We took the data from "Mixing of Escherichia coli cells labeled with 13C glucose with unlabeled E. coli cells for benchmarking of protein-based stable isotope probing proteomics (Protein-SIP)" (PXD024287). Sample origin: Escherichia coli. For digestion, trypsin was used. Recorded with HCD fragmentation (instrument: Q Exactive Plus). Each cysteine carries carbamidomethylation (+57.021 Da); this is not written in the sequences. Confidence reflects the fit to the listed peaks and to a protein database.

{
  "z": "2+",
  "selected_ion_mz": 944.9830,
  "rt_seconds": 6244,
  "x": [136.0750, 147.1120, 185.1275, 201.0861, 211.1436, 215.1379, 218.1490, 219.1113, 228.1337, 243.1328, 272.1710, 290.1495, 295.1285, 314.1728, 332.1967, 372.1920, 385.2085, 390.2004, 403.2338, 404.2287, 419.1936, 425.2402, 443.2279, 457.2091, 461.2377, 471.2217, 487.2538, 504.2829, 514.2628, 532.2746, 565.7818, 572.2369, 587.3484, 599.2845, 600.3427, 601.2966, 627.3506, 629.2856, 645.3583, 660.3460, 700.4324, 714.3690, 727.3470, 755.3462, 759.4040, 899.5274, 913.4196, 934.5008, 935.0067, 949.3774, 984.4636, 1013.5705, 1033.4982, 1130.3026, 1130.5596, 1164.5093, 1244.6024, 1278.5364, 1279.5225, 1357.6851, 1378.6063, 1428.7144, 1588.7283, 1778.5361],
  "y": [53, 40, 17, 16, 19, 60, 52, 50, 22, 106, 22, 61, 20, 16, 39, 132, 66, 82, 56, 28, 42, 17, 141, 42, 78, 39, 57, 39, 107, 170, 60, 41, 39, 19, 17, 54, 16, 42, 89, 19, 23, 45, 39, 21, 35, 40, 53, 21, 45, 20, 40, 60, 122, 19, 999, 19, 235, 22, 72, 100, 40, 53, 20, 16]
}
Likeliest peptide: ELFAALNPPFEQQWAK
Conf.: 99%
PTMs: none | Calculated monoisotopic mass: 1887.9519 Da | Precursor mass error: -0.3 ppm | Share of listed intensity explained: 72% | Cleavages seen: 12 of 15 | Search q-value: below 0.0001 | Order not shown by the fragments: E1-L2, P9-E11
Labelled peaks: y1 at 147.1120, internal AL at 185.1275, a2 at 215.1379, y2 at 218.1490, internal FA at 219.1113, internal LN at 228.1337, b2 at 243.1328, internal FAA at 290.1495, internal LFA at 332.1967, b3-H2O at 372.1920, b3 at 390.2004, internal LFAA at 403.2338, y3 at 404.2287, b4-H2O at 443.2279, b4 at 461.2377, internal PPFE at 471.2217, a5 at 504.2829, b5-H2O at 514.2628, b5 at 532.2746, y9++ at 565.7818, internal PPFEQ at 599.2845, b6-H2O at 627.3506, b6 at 645.3583, y5 at 660.3460, b7 at 759.4040, y8 at 1033.4982, y9 at 1130.5596, y10 at 1244.6024, b12 at 1357.6851, y12 at 1428.7144